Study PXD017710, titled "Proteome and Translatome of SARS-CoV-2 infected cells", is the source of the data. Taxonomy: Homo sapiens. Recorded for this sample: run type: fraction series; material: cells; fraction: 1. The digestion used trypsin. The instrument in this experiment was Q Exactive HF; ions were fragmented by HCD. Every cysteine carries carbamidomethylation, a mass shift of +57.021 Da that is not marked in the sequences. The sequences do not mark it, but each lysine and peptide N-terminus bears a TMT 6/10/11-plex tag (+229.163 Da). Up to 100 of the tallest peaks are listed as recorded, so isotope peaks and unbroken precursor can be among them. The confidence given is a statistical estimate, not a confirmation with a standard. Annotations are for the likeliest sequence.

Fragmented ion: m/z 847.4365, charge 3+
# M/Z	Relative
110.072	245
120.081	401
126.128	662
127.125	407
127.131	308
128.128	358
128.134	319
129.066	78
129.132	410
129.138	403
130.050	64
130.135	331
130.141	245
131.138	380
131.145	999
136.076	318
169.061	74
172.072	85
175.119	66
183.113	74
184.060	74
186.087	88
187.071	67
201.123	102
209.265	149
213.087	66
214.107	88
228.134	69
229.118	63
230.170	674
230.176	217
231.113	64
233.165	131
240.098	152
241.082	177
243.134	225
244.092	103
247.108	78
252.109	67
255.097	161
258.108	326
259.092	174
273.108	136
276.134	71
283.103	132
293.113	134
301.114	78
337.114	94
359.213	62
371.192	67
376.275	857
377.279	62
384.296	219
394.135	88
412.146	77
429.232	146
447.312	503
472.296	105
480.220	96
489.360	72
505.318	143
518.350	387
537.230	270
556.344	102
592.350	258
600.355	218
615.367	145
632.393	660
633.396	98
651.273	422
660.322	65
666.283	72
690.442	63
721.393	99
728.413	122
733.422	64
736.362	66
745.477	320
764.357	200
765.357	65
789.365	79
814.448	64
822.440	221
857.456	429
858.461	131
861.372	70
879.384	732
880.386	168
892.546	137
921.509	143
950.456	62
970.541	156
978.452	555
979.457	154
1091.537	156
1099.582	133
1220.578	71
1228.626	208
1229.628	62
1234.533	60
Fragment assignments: 376.275 y(1) +K | 505.318 y(2) +E | 592.350 y(3) +S | 721.393 y(4) +E | 822.440 y(5) +T | 921.509 y(6) +V | 359.213 b(1) +E | 472.296 b(2) +L | 600.355 b(3) +Q | 728.413 b(4) +Q | 857.456 b(5) +E | 970.541 b(6) +L | 1099.582 b(7) +Q(deam) | 1228.626 b(8) +E | 371.192 int. QEL | 429.232 int. EVVT | 136.076 imm. Y | 230.170 cleaved tag | 126.128 reporter ion | 127.125 reporter ion | 127.131 reporter ion | 128.128 reporter ion | 128.134 reporter ion | 129.132 reporter ion | 129.138 reporter ion | 130.135 reporter ion | 130.141 reporter ion | 131.138 reporter ion | 131.145 reporter ion | 377.279 y(1) iso1 | 858.461 b(5) iso1 | 1229.628 b(8) iso1
Rank 1: ELQQELQ(deam)EYEVVTESEK
Match confidence: 99%
Alternatives: n/a
PTMs: deamidation on Q7; Elemental formula: C105[13C]8H180N22[15N]2O41; Monoisotopic mass: 2539.2947 Da; Cleavages seen: 14 of 16; Protein: Synapse-associated protein 1 (SYAP1, Q96A49); Residues: 319-335; Protein's organism: Homo sapiens; Residues whose order the peaks leave open: Y9-V11